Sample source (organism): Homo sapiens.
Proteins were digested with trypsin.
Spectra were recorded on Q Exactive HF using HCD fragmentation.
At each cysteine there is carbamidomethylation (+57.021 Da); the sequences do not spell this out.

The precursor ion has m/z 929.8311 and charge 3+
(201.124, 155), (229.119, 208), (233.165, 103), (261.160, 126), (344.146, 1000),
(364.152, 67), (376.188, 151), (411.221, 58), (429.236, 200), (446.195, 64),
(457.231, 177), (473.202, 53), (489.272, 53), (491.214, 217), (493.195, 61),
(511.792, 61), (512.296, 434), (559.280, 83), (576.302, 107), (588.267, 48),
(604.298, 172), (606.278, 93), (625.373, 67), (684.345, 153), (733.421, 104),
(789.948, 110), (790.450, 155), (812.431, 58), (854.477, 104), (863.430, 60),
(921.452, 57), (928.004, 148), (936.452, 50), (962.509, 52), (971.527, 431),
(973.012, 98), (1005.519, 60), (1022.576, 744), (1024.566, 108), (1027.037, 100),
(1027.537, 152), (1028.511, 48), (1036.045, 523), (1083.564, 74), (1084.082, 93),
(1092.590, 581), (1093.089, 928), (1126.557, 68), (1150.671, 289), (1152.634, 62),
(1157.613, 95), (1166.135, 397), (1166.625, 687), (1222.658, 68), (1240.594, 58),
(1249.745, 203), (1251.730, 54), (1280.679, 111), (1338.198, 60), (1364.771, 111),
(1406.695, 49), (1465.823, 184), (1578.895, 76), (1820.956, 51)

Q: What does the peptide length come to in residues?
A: The peptide has 24 residues.

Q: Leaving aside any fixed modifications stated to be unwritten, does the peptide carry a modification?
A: The answer is no.

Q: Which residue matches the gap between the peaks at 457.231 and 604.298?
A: Delta = 147.067; match: phenylalanine (F) (residue mass 147.068).

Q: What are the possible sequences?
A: LDDLFLESFEITDVKPLKGDHLSR [near certain, 99%]

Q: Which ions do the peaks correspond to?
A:
201.124	a2
229.119	b2
233.165	internal-LF-CO
261.160	internal-LF
344.146	b3
364.152	internal-ESF
376.188	internal-DLF
429.236	a4
457.231	b4
489.272	internal-DLFL
491.214	internal-DDLF
493.195	internal-ESFE
511.792	y9 2+
512.296	y4
576.302	a5
604.298	b5
625.373	y11 2+
684.345	y6
733.421	y13 2+
789.948	y14 2+
790.450	y14 2+ M+1
812.431	y7
854.477	y15 2+
928.004	y16 2+
962.509	y17-H2O 2+
971.527	y17 2+
1022.576	y9
1027.037	y18-H2O 2+
1027.537	y18-NH3 2+
1036.045	y18 2+
1084.082	y19-NH3 2+
1092.590	y19 2+
1093.089	y19 2+ M+1
1150.671	y10
1157.613	y20-NH3 2+
1166.135	y20 2+
1222.658	y21 2+
1249.745	y11
1364.771	y12
1465.823	y13
1578.895	y14

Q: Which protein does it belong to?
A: RNA-binding protein PNO1 (PNO1, Q9NRX1), residues 155 to 178.